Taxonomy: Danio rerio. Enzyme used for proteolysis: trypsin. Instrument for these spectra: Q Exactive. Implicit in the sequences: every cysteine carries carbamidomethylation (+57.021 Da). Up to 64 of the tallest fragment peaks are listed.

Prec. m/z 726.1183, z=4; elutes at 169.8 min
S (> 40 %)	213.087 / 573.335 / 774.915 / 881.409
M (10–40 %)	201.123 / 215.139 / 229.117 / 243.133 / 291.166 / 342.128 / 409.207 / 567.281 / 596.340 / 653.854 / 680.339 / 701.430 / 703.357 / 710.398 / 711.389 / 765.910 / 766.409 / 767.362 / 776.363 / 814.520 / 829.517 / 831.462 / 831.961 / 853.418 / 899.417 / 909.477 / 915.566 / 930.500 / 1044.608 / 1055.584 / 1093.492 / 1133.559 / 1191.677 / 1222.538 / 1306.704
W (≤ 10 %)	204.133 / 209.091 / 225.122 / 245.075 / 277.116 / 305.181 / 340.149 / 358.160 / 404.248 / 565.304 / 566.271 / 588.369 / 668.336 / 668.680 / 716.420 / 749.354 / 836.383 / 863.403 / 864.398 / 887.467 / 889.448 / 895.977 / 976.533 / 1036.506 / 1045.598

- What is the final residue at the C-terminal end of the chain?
  Arginine [R].

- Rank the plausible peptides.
  #1 EPSLRDSNPDEIEIDFETLKPSTLR - 0.99

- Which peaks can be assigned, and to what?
  573.34 y5, 701.43 y6, 814.52 y7, 915.57 y8, 1044.61 y9, 1191.68 y10, 596.34 y10^2, 1306.70 y11, 653.85 y11^2, 710.40 y12^2, 774.92 y13^2, 831.46 y14^2, 895.98 y15^2, 899.42 b8, 765.91 y13-H2O^2, 766.41 y13-NH3^2, 887.47 y15-NH3^2, 209.09 b2-H2O, 409.21 b4-H2O, 565.30 b5-H2O, 680.34 b6-H2O, 767.36 b7-H2O, 881.41 b8-H2O, 1093.49 b10-H2O, 1222.54 b11-H2O, 201.12 int. SL, 213.09 int. PD, 215.14 int. TL, 225.12 int. EI-H2O, 229.12 int. ID, 243.13 int. EI, 245.08 int. DE, 277.12 int. FE, 340.15 int. DEI-H2O, 342.13 int. PDE, 358.16 int. DEI, 831.96 y14^2+i

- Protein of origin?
  Bromodomain-containing protein 3b isoform X1 (brd3b, A0AC58JHJ2), residues 606 to 630; it is shared, with other genes numbering 1.